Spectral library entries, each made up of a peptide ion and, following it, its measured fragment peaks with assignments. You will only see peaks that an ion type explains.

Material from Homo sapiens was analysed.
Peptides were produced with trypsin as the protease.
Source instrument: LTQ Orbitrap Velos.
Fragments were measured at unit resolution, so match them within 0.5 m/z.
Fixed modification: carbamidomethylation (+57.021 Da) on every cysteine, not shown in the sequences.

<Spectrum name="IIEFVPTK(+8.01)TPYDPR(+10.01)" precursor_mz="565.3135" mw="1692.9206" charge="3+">
<mass>185.10 227.21 282.14 356.27 503.29 519.37 546.62 574.32 596.31 602.33 603.34 657.31 669.85 697.95 706.98 725.48 734.47 790.98 1037.58 1038.55</mass>
<abundance>1.6 8.4 34.2 3.3 4.7 4.8 24.5 3.1 5.7 20.8 3.8 6.1 15.5 6.2 32.8 4.4 100.0 8.8 4.2 1.5</abundance>
<ion>"y1" "b2" "y2" "b3" "b4" "b9++" "y9++" "a5" "y10++" "b5" "b5 13C" "y5" "y11++" "b12-H2O++" "b12++" "y12-H2O++" "y12++" "y13++" "b9" "b9 13C"</ion>
</Spectrum>
Certainty: 99%